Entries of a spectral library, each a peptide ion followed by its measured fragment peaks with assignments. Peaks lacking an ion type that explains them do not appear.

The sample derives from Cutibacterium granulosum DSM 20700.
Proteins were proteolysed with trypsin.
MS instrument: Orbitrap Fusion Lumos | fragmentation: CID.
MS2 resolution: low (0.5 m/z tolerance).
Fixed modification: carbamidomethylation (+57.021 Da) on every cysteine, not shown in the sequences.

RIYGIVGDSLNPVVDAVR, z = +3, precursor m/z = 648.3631
345.4 65 y_3
378.6 588 y_7^2
435.4 240 y_8^2
460.4 189 y_4
472.6 121 b_9-H2O^2
481.4 108 b_9^2
492.2 43 y_9^2
529.0 321 b_10-H2O^2
535.6 46 y_10^2
538.2 197 b_10^2
559.5 239 y_5
560.5 89 y_5 13C
586.0 78 b_11-H2O^2
595.0 479 b_11^2
603.5 201 b_5
604.6 65 b_5 13C
621.6 69 y_12^2
658.5 93 y_6
693.2 141 b_13^2
702.6 177 b_6
703.6 56 b_6 13C
742.5 103 b_14^2 or b_7-NH3
755.6 999 y_7
756.5 370 y_7 13C
759.6 44 b_7
835.8 90 b_16^2
869.6 495 y_8
870.6 248 y_8 13C
874.6 61 b_8
885.0 128 b_17^2 or y_17-H2O^2
943.6 111 b_9-H2O
961.6 134 b_9
962.5 58 b_9 13C
1074.7 150 b_10
1075.7 97 b_10 13C
1171.7 71 b_11-NH3
1188.7 122 b_11
1189.7 76 b_11 13C
Certainty: 99%

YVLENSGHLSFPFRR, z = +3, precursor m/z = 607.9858
235.2 380 a_2
263.1 194 b_2
376.2 30 b_3
377.2 10 b_3 13C
520.9 85 y_13^3
554.0 25 y_14^3
558.8 28 y_9^2
659.4 87 y_11^2
724.1 187 y_12^2
780.7 999 y_13^2
830.2 38 y_14^2
Certainty: 99%